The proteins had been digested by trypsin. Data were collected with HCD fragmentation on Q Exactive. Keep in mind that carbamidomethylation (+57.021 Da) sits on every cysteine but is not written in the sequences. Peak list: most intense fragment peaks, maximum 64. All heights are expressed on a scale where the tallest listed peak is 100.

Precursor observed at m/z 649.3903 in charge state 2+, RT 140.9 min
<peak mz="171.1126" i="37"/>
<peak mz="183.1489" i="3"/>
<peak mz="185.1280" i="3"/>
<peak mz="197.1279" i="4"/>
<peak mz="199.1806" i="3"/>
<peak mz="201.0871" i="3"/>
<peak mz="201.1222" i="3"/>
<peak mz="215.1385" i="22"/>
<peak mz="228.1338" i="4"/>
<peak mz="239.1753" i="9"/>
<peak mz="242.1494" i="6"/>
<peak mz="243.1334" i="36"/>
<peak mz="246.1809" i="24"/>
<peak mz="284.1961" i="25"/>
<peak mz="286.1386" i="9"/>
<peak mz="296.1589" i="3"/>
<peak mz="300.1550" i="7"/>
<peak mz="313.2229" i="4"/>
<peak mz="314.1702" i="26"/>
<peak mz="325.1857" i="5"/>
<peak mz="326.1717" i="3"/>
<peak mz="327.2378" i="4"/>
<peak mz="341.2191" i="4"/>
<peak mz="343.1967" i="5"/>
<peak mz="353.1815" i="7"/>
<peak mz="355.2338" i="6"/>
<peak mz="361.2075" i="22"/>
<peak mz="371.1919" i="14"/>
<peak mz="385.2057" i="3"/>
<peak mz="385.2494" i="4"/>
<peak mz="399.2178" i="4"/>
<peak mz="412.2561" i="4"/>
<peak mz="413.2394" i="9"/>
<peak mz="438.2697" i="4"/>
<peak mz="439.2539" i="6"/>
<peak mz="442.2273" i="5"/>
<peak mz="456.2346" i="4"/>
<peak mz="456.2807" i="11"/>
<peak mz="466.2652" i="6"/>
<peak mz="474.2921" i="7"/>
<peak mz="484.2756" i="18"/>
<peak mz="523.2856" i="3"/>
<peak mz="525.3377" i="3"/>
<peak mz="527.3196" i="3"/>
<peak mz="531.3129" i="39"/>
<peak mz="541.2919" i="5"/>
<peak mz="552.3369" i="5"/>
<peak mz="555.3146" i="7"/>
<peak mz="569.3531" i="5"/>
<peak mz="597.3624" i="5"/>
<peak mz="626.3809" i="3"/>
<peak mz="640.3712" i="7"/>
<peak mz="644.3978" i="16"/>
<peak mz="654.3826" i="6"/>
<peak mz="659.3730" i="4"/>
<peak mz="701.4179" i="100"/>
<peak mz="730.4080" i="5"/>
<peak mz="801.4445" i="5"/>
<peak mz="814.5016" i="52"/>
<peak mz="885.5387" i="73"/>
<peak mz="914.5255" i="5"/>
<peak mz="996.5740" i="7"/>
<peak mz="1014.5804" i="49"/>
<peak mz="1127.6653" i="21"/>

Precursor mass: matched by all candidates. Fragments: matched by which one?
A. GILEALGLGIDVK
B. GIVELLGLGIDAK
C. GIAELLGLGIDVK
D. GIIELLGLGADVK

A; GILEALGLGIDVK.

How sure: 99%
Annotated peaks: 701.4179: y7, 885.5387: y9, 814.5016: y8, 1014.5804: y10, 531.3129: y5, 171.1126: b2, 243.1334: LE internal, 314.1702: LEA internal, 284.1961: b3, 246.1809: y2, 215.1385: LE-CO internal, 361.2075: y3, 1127.6653: y11, 484.2756: b5, 644.3978: y6, 371.1919: EALG internal, 456.2807: y4-H2O, 413.2394: b4, 286.1386: GID internal, 996.5740: y10-H2O, 474.2921: y4, 466.2652: b5-H2O, 654.3826: b7, 355.2338: ALGL internal, 242.1494: ALG internal, 343.1967: y3-H2O, 597.3624: b6, 341.2191: LGLG internal, 228.1338: GLG internal, 201.0871: EA internal, 296.1589: LEA-H2O internal, 185.1280: AL internal, 385.2057: GIDV internal, 626.3809: y6-H2O